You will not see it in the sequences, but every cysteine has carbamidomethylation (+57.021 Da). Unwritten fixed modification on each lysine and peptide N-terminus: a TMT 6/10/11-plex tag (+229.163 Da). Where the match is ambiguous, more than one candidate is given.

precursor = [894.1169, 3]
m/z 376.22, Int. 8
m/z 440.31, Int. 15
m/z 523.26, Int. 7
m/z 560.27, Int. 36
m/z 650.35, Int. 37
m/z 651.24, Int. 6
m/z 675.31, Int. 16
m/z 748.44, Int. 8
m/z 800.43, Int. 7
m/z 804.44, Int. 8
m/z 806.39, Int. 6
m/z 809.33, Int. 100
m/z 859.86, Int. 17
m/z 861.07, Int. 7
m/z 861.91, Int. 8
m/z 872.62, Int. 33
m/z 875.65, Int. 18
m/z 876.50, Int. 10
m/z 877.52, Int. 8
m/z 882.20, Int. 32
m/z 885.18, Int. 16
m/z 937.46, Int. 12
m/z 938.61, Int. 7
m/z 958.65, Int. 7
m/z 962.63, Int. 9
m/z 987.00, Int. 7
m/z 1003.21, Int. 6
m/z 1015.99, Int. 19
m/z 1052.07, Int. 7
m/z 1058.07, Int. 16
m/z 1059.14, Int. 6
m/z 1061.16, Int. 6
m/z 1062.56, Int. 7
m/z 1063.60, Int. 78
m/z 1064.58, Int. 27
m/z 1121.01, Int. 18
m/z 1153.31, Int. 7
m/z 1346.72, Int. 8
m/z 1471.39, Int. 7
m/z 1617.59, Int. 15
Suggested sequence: PIPLPQSTPGEGDNDEEDPSK
Confidence: firm, 99%
Runners-up: none found
PTMs: only the fixed ones
Calculated monoisotopic mass: 2679.3281 Da
Mass error: +0.3 ppm
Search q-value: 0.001
Protein: Rho guanine nucleotide exchange factor 12 (ARHGEF12, Q9NZN5)
Location: 1141-1161
Residues the ladder does not order: P1-I2, P3-L4, P5-Q6, P9-E11, G12-E16, P19-S20
Fragment assignments:
m/z 376.22, Int. 8 (y1)
m/z 440.31, Int. 15 (b2)
m/z 523.26, Int. 7 (?)
m/z 560.27, Int. 36 (y3)
m/z 650.35, Int. 37 (b4)
m/z 651.24, Int. 6 (b4 isotope)
m/z 675.31, Int. 16 (y4)
m/z 748.44, Int. 8 (?)
m/z 800.43, Int. 7 (y13-H2O^2)
m/z 804.44, Int. 8 (y5)
m/z 806.39, Int. 6 (?)
m/z 809.33, Int. 100 (y13^2)
m/z 859.86, Int. 17 (y14^2)
m/z 861.07, Int. 7 (?)
m/z 861.91, Int. 8 (?)
m/z 872.62, Int. 33 (?)
m/z 875.65, Int. 18 (b6)
m/z 876.50, Int. 10 (b6 isotope)
m/z 877.52, Int. 8 (?)
m/z 882.20, Int. 32 (?)
m/z 885.18, Int. 16 (?)
m/z 937.46, Int. 12 (?)
m/z 938.61, Int. 7 (?)
m/z 958.65, Int. 7 (?)
m/z 962.63, Int. 9 (b7)
m/z 987.00, Int. 7 (?)
m/z 1003.21, Int. 6 (?)
m/z 1015.99, Int. 19 (y17^2)
m/z 1052.07, Int. 7 (b18-H2O^2)
m/z 1058.07, Int. 16 (?)
m/z 1059.14, Int. 6 (?)
m/z 1061.16, Int. 6 (b18^2)
m/z 1062.56, Int. 7 (?)
m/z 1063.60, Int. 78 (b8)
m/z 1064.58, Int. 27 (b8 isotope)
m/z 1121.01, Int. 18 (y19^2)
m/z 1153.31, Int. 7 (b20^2)
m/z 1346.72, Int. 8 (b11)
m/z 1471.39, Int. 7 (?)
m/z 1617.59, Int. 15 (y13)

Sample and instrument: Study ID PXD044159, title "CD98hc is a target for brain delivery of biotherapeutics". Sample from Homo sapiens. The peptides come from proteins digested with trypsin. Instrument and fragmentation method: Orbitrap Fusion, CID. The fragment scans are low resolution (about ±0.5 m/z).